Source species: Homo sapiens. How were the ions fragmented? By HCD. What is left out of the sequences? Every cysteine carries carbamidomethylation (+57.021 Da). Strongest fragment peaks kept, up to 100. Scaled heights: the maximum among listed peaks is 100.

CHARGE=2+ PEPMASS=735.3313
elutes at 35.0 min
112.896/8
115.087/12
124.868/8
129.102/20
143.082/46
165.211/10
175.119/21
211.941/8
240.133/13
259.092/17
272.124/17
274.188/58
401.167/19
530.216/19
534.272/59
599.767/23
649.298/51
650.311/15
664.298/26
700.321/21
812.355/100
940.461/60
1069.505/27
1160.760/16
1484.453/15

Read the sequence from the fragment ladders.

From precursor m/z 735.3313 and charge 2+, the neutral mass comes to 1468.648 Da.

The y ions, taken from the C-terminus, build up from water plus a proton (19.018):
y1 175.119: +156.101 = R
y2 274.188: +99.069 = V
y4 534.272: +260.084 = a gap (could be E + M, in either order)
y5 649.298: +115.026 = D
y6 812.355: +163.057 = Y
y7 940.461: +128.106 = K
y8 1069.505: +129.044 = E
Step from the final y ion to the whole peptide (MH+): 400.15 = an unread stretch

b ladder, starting at 1.007 for a proton, read from the N-terminus:
b2 143.082: +142.075 = a gap consistent with A + A
b3 272.124: +129.042 = E
b4 401.167: +129.043 = E
b5 530.216: +129.049 = E

So far the sequence reads {142.075}EEEKYD{260.084}VR, with masses in place of the unread parts.

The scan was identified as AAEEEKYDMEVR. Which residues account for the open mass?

AA accounts for the 142.075 gap (calc. 142.074).
ME accounts for the 260.084 gap (calc. 260.083).
Peptide mass: 1468.650 Da (calculated).

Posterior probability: 99%
Explained peaks: y1+ (175.119) | y2+ (274.188) | y4+ (534.272) | y5+ (649.298) | y6+ (812.355) | y7+ (940.461) | y8+ (1069.505) | y9++ (599.767) | y10++ (664.298) | b2+ (143.082) | b3+ (272.124) | b4+ (401.167) | b5+ (530.216) | a2+ (115.087) | internal EE (259.092)